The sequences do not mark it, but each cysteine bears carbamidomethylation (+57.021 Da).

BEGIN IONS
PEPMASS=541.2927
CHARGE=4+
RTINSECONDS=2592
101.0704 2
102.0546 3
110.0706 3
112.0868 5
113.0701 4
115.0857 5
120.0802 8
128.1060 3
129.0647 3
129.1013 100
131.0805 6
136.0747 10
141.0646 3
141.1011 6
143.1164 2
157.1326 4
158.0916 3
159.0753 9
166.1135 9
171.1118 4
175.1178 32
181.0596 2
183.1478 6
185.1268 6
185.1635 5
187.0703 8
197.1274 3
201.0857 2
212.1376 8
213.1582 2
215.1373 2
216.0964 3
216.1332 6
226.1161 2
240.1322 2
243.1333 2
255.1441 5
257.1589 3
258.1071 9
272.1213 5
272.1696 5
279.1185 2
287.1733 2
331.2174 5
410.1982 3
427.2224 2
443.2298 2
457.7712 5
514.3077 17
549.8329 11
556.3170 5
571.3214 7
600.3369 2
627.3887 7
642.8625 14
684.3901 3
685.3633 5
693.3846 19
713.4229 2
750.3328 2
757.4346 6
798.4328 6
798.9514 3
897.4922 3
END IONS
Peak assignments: immonium E (102.0546), immonium R-NH3 (112.0868), a2 (131.0805), b2-H2O (141.0646), y1-NH3 (158.0916), b2 (159.0753), y2(2+) (166.1135), y1 (175.1178), GEA internal (258.1071), b3 (287.1733), y2 (331.2174), y3-NH3 (443.2298), y7(2+) (457.7712), y8(2+) (514.3077), y9(2+) (549.8329), y4-NH3 (556.3170), y11(2+) (642.8625), y12-H2O(2+) (684.3901), y5-NH3 (685.3633), y12(2+) (693.3846), y13(2+) (757.4346), y6-NH3 (798.4328)
Candidate peptides:
- ASKTNM(+15.99)KTGEALVIELERR (confident)
PTMs: oxidation on M6; Intensity explained: 40%; Backbone bonds with an ion: 10 of 18; Protein: Small ribosomal subunit protein uS4 (rpsD, Q9KXP5); Species: Streptomyces coelicolor; Neutral mass: 2161.142 Da; Residues the ladder does not order: A1-S2, T4-M6, G9-E10, V13-E17

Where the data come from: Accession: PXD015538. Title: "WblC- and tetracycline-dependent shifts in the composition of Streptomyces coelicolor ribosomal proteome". Sample species: Streptomyces coelicolor A3(2). Sample conditions: strain: A3(2); material: 70S ribosome fraction; genotype: wblC deletion mutant; treatment: tetracycline; dose: 0.25 µg/ml; time: 2 h. The protease here was trypsin. Recorded with HCD fragmentation (instrument: Q Exactive).